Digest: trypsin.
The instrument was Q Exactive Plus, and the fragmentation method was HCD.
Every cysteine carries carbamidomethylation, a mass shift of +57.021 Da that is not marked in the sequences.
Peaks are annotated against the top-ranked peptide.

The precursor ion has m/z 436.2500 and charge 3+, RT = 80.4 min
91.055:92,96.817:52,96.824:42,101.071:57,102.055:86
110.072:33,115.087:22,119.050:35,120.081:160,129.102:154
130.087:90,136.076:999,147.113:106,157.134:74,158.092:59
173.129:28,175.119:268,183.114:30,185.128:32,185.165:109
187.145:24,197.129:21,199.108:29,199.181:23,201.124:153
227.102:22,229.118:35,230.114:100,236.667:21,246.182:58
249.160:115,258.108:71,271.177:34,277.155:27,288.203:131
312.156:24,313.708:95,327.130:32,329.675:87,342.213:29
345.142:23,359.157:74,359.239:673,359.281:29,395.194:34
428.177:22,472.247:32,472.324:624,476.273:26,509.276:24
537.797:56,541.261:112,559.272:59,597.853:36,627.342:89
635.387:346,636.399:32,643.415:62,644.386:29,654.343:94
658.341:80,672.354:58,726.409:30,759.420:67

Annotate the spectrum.
y1 +R: 175.119
y2 +L: 288.203
y3 +A: 359.239
y4 +L: 472.324
y4^2: 236.667
y5 +Y: 635.387
b5: 559.272
b6 +L: 672.354
y1-17: 158.092
y2-17: 271.177
y3-17: 342.213
y9-18^2: 537.797
b2-18: 197.129
b5-18: 541.261
b6-18: 654.343
a2: 187.145
LA-28 internal: 157.134
SL-28 internal: 173.129
SL-18 internal: 183.114
LA internal: 185.128
SL internal: 201.124
TQ internal: 230.114
LY-28 internal: 249.160
QE internal: 258.108
LY internal: 277.155
QES-18 internal: 327.130
QES internal: 345.142
TQE internal: 359.157
Q immonium: 101.071
E immonium: 102.055
Y immonium: 136.076

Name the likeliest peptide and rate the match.
ITQESLYLALR, probability 99%

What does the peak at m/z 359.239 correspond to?
m/z 359.239 is labelled y3, which refers to the last 3 residues (ALR), charge 1+.

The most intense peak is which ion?
The peak at m/z 136.076 belongs to Y immonium, i.e. the immonium ion of tyrosine.